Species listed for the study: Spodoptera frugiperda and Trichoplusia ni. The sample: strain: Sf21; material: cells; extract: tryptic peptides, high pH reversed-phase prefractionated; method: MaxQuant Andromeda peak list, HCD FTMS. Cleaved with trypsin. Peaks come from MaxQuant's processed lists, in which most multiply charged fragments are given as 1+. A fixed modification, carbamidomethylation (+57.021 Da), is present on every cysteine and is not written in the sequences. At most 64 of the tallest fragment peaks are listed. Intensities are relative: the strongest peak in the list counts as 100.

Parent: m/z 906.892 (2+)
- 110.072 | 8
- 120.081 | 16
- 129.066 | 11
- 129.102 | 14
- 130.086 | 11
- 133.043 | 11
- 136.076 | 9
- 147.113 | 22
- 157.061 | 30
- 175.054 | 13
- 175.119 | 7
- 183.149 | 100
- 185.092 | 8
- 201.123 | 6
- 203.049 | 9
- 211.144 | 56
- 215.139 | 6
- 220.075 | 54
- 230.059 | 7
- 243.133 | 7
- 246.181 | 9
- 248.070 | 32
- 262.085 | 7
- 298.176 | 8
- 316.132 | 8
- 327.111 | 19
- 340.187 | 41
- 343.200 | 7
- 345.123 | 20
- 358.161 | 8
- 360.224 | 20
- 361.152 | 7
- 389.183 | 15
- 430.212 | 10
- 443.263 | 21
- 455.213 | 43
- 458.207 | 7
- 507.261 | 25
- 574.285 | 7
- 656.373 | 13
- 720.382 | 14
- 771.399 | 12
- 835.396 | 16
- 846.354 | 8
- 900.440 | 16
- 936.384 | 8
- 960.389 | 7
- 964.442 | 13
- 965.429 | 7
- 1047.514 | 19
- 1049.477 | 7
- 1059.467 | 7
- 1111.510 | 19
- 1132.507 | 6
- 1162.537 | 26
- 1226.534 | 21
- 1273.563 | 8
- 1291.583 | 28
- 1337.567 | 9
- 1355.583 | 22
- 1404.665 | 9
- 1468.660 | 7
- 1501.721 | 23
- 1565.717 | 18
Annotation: 147.113 = y1+ | 246.181 = y2+ | 360.224 = y3+ | 507.261 = y4+ | 835.396 = y7+ | 964.442 = y8+ | 1111.510 = y9+ | 1226.534 = y10+ | 1355.583 = y11+ | 1468.660 = y12+ | 1565.717 = y13+ | 248.070 = b2+ | 345.123 = b3+ | 458.207 = b4+ | 129.102 = y1-H2O+ | 130.086 = y1-NH3+ | 343.200 = y3-NH3+ | 443.263 = y4-CH4SO+ | 656.373 = y6-CH4SO+ | 771.399 = y7-CH4SO+ | 900.440 = y8-CH4SO+ | 1047.514 = y9-CH4SO+ | 1162.537 = y10-CH4SO+ | 1291.583 = y11-CH4SO+ | 1337.567 = y11-H2O+ | 1404.665 = y12-CH4SO+ | 1501.721 = y13-CH4SO+ | 230.059 = b2-H2O+ | 327.111 = b3-H2O+ | 133.043 = a1+ | 220.075 = a2+ | 430.212 = a4+ | 298.176 = internal SPL | 340.187 = internal PLE | 358.161 = internal LED | 361.152 = internal NVM(ox) | 455.213 = internal PLED | 120.081 = immonium F
Rank 1: CSPLEDFEDNVM(ox)NVK
Match probability: 0.99
PTMs: oxidation on M12
Intensity explained: 64%
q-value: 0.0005
Residues the ladder does not order: C1-S2, D9-V11